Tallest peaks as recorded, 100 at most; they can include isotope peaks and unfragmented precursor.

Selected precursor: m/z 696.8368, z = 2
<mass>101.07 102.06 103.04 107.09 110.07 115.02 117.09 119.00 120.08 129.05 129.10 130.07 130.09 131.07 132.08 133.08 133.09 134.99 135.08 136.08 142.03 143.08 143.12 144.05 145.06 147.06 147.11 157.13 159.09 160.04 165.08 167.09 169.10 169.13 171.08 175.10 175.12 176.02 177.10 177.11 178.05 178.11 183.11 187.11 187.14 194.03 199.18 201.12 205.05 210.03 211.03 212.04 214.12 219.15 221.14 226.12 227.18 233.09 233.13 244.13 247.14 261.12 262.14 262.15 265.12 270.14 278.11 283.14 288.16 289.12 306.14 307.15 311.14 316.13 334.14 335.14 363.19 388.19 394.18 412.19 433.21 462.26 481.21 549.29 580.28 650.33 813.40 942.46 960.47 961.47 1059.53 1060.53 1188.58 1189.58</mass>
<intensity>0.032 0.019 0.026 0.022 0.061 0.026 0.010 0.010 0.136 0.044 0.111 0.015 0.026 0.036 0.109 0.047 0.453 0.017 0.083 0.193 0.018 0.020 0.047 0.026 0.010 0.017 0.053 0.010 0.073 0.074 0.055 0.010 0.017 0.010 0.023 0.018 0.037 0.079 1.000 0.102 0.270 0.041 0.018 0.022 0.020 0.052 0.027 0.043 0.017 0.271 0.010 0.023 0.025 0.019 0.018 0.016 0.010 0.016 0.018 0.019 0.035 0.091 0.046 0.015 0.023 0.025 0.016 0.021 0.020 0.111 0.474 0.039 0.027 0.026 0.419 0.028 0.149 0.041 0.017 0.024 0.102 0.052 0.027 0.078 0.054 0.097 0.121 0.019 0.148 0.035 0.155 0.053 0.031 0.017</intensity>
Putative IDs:
1. (+57.02)-FEVFYTSVTDK, 0.80
Explained peaks: a1 = 177.10, a2 = 306.14, b2 = 334.14, imm. Y = 136.08, y9 = 1059.53, y3 = 363.19, y8 = 960.47, imm. F = 120.08, y7 = 813.40, y1-H2O = 129.10, b3 = 433.21, y6 = 650.33, y5 = 549.29, b4 = 580.28, y9 iso1 = 1060.53, y1 = 147.11, y4 = 462.26, y2 = 262.14, VT internal = 201.12, a1 iso1 = 178.11, a2 iso1 = 307.15, VF internal = 247.14, y8 iso1 = 961.47, y10 = 1188.58, b2 iso1 = 335.14, FY internal = 311.14, b2-H2O = 316.13, y1-NH3 = 130.09, TSV-H2O internal = 270.14, FYT internal = 412.19, YT internal = 265.12, SV internal = 187.11, FY-CO internal = 283.14, TSV internal = 288.16, imm. E = 102.06, y2-H2O = 244.13, VF-CO internal = 219.15, y8-H2O = 942.46, VT-H2O internal = 183.11, SV-H2O internal = 169.10, y10 iso1 = 1189.58, FYT-H2O internal = 394.18

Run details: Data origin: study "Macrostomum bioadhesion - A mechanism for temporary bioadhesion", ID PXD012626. Source species: Macrostomum lignano. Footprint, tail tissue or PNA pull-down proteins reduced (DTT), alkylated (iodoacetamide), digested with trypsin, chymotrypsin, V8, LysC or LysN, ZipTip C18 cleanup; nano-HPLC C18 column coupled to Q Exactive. Conditions of this sample: strain: DV1; material: adhesive footprints. Cleaved with trypsin. Spectra from Q Exactive, fragmentation method HCD.